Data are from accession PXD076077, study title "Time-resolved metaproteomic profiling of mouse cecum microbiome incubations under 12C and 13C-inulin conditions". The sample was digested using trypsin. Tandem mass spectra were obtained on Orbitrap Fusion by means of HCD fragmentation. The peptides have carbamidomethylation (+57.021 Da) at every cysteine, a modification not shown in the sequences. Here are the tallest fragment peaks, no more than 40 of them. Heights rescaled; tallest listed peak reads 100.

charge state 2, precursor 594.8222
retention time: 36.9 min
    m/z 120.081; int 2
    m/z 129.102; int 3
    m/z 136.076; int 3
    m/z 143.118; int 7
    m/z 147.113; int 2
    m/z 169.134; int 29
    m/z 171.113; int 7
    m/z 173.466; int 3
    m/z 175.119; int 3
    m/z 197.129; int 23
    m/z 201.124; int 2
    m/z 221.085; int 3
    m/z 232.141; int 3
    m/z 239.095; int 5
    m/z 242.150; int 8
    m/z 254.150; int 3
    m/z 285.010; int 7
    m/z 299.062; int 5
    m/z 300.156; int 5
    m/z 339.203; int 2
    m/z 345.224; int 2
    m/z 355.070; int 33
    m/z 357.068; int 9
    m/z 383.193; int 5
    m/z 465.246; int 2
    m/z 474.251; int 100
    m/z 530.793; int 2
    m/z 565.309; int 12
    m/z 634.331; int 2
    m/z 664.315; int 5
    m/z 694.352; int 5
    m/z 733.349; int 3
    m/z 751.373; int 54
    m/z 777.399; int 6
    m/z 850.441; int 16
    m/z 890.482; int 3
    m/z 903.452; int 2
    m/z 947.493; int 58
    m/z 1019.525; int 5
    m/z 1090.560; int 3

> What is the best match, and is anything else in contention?
AGIPVGEGYIGR [very high]

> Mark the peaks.
175.119 [y1 +R], 232.141 [y2 +G], 345.224 [y3 +I], 565.309 [y5 +GY], 694.352 [y6 +E], 751.373 [y7 +G], 850.441 [y8 +V], 947.493 [y9 +P], 474.251 [y9(2+)], 530.793 [y10(2+) +I], 242.150 [b3 +AGI], 339.203 [b4 +P], 465.246 [y9-18(2+)], 143.118 [int GI-28], 169.134 [int PV-28], 171.113 [int GI], 197.129 [int PV], 254.150 [int PVG], 383.193 [int PVGE], 136.076 [imm(Y)]

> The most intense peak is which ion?
What appears at m/z 474.251 is y9(2+), namely the last 9 residues (PVGEGYIGR), charge 2+.

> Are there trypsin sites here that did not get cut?
No, none.

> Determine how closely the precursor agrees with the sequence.
The calculated m/z is 594.8222, so the error is 0.0 ppm.

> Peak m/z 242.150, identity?
Assignment for m/z 242.150: b3, i.e. the first 3 residues (AGI), charge 1+.